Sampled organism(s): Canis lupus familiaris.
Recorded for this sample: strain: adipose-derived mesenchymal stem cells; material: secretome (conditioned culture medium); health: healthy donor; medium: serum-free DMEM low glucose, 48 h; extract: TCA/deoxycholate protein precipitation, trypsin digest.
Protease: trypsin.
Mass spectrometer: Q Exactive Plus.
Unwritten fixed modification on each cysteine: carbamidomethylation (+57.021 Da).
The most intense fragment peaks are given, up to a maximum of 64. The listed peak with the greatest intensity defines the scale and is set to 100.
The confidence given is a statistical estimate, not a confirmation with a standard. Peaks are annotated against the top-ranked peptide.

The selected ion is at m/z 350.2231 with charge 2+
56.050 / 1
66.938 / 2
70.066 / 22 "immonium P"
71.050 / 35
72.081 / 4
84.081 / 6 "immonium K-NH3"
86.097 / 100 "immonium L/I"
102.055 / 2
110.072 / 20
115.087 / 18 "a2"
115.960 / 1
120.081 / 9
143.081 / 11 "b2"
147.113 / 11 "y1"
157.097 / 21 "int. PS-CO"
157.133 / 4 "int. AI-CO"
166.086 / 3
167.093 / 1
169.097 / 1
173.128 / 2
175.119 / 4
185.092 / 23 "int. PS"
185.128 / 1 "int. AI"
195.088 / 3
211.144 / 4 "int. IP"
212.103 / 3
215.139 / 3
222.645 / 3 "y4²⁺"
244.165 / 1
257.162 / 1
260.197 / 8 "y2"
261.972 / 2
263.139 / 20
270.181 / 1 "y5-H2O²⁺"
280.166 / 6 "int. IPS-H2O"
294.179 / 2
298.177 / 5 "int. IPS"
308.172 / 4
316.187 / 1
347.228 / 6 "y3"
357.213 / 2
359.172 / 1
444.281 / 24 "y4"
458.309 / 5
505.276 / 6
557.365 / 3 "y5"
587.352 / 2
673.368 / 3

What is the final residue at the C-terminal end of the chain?
It is lysine (K).

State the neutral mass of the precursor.
698.432 Da [(m/z − 1.00728) × 2].

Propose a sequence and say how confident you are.
AAIPSIK
How sure: 98%

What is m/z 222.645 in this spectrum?
That peak, m/z 222.645, is y4²⁺: the last 4 residues (PSIK), charge 2+.

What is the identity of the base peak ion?
The peak at m/z 86.097 is immonium L/I: the immonium ion of leucine or isoleucine.

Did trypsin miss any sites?
It has none.

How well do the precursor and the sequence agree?
The expected m/z is 350.2236, making the error -1.5 ppm.